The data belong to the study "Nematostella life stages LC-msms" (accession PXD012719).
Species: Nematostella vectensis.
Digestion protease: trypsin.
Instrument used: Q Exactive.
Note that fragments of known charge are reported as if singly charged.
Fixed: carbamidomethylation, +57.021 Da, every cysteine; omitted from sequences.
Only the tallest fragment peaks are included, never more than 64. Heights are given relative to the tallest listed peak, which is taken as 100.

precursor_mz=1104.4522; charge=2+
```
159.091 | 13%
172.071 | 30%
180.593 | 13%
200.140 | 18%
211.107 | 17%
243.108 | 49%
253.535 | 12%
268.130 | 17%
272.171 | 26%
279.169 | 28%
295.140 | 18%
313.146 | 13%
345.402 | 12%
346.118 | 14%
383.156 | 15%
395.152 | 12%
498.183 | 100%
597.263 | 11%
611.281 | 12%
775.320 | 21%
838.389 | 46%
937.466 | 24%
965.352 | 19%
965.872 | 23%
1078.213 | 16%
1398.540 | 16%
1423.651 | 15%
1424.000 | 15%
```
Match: [Carbamyl]-QASDCYNCLKDWCNAFL
Probability: 0.40
Other candidates: none
Observed mass: 2206.890 Da
Explained peaks: 243.11 is b2 | 172.07 is b1 | 279.17 is y2 | 1398.54 is b11 | 346.12 is internal CNA | 159.09 is Imm-W